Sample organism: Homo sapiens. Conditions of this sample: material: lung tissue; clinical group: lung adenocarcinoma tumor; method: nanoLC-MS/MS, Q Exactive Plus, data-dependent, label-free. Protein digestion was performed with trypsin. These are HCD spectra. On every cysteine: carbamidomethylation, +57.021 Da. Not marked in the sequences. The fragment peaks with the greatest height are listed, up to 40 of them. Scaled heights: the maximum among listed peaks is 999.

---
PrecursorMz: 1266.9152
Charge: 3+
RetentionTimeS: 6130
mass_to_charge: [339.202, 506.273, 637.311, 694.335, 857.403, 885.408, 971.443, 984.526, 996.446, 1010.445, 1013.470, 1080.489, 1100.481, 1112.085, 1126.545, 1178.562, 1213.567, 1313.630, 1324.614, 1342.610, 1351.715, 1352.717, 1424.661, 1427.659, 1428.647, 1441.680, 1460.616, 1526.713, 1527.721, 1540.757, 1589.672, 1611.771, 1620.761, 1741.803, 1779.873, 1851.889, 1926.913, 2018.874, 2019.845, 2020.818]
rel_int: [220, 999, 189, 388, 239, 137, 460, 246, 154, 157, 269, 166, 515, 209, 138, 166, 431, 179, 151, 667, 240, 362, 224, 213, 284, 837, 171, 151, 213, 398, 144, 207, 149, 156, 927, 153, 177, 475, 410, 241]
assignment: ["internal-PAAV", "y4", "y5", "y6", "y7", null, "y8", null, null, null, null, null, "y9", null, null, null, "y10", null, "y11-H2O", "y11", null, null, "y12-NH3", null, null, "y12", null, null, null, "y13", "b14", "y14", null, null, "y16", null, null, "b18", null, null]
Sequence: GSDWLGDQDAIHYMTEQAPAAVVELENYGMPFSR at M+1
ID confidence: strong, 90%
Mods: none | Calculated mass: 3796.7138 Da | Explained intensity: 61% | Cleavages seen: 13 of 33 | Protein's organism: Homo sapiens | Observed mass: 3797.724 Da (M+1 peak) | Stretches of unproven order: G1-M14, T15-A18, P19-A20, P31-R34